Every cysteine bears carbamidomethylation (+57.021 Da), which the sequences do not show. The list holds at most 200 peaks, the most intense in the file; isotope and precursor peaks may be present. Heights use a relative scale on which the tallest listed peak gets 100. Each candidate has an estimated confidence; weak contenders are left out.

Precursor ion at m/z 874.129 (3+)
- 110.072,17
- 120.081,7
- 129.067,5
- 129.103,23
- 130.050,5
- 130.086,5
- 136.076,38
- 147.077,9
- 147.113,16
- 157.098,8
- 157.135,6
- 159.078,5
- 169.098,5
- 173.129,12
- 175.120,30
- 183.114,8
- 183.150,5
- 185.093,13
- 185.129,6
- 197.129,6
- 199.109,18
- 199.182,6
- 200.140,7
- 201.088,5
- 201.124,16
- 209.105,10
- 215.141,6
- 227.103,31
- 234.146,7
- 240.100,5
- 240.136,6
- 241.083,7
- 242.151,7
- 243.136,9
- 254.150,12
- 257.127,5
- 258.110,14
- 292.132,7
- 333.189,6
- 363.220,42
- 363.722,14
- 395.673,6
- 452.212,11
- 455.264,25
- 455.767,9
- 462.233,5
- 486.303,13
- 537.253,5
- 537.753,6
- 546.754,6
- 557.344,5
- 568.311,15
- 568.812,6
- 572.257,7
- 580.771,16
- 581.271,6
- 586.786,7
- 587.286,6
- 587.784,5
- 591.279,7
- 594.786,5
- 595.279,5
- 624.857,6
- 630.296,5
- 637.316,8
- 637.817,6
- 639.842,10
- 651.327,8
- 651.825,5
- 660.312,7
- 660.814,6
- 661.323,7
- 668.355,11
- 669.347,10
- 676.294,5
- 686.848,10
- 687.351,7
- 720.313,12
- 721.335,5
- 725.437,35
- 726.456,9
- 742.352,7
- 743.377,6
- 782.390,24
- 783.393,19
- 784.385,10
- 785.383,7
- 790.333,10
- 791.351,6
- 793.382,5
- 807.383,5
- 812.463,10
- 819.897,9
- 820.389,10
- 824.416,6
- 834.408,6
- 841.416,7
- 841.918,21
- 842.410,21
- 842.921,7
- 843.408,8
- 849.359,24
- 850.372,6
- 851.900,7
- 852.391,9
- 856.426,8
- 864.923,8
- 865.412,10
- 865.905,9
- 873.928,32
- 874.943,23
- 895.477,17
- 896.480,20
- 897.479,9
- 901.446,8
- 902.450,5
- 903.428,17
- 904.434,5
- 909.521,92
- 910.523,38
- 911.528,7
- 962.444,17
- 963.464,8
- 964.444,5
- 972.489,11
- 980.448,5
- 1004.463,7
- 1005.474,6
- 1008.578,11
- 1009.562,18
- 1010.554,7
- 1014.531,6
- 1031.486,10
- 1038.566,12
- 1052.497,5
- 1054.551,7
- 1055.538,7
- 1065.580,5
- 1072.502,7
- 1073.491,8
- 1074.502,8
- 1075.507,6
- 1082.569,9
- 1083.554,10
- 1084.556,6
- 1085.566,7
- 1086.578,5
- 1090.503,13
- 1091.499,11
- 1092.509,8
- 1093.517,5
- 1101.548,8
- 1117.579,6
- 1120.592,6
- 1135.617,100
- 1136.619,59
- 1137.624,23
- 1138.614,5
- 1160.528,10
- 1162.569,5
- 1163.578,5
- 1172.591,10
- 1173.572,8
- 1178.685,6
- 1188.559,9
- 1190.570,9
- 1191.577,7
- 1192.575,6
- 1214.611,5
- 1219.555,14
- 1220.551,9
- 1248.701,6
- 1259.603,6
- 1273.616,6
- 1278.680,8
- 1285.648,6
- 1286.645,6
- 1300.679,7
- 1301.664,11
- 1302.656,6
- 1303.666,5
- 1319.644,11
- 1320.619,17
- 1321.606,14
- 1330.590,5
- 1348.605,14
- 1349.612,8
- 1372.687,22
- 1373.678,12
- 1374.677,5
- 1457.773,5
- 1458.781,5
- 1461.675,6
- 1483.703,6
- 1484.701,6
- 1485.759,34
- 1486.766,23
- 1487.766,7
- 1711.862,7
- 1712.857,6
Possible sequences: unknown
Precursor neutral mass: 2619.365 Da

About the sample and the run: The sample comes from Homo sapiens. Experimental condition: material: integrin adhesion complexes from keratinocytes; time: 72 h culture; extract: DTBP-crosslinked integrin adhesion complex isolation, in-gel trypsin digestion. Proteins were digested with trypsin. The measurements were made on Q Exactive HF.